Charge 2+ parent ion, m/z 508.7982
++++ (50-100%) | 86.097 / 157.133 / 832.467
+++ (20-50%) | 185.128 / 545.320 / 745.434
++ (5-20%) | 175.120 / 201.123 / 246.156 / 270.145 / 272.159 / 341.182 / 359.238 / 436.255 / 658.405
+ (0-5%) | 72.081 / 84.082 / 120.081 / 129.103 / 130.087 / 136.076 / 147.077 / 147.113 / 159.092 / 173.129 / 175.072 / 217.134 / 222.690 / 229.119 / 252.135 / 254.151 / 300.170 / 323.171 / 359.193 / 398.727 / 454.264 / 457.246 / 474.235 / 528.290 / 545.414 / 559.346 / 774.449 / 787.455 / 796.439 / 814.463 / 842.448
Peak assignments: 175.120 [y1], 246.156 [y2], 359.238 [y3], 545.320 [y4], 658.405 [y5], 745.434 [y6], 832.467 [y7], 185.128 [b2], 272.159 [b3], 359.193 [b4], 528.290 [y4-NH3], 814.463 [y7-H2O], 254.151 [b3-H2O], 341.182 [b4-H2O], 454.264 [b5-H2O], 157.133 [a2], 147.077 [int(SS-CO)], 173.129 [int(LS-CO)], 175.072 [int(SS)], 201.123 [int(LS)], 300.170 [int(LW)], 474.235 [int(SSLW)], 86.097 [immonium L/I], 159.092 [immonium W]
Candidates: {"ALSSLWLAR": 0.99}
Chemical formula: C47H77N13O12; Calculated monoisotopic mass: 1015.5815 Da; Precursor mass error: +0.4 ppm; Intensity explained: 87%; Backbone bonds with an ion: 7 of 8

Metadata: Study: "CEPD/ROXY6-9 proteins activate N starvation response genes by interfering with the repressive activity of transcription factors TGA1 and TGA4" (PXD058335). The biological source of the sample is Arabidopsis thaliana. Proteins were proteolysed with trypsin. These spectra were measured on Q Exactive HF. The software merged each recognised isotope cluster into one peak at charge 1.